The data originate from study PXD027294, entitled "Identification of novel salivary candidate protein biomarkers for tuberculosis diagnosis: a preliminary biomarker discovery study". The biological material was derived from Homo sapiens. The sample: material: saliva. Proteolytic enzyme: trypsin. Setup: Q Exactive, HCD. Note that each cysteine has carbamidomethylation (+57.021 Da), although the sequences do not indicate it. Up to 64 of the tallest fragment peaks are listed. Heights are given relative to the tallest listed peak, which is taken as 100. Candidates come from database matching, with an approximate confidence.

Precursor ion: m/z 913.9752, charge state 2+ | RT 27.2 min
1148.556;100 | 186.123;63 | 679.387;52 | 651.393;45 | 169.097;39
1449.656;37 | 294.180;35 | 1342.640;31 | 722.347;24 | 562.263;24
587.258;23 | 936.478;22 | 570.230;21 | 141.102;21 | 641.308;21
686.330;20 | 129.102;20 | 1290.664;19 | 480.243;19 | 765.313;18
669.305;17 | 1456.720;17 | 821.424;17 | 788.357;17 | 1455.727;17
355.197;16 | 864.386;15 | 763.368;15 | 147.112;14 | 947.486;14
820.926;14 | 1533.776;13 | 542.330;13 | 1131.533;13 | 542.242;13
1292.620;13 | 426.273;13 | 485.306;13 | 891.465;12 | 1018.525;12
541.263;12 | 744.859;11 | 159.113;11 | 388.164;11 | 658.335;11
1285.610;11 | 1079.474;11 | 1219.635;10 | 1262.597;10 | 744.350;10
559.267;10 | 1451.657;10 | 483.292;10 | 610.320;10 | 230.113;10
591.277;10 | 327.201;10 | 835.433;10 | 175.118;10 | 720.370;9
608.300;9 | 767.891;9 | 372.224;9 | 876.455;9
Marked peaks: -
Possible identities: unassigned
Precursor neutral mass: 1825.936 Da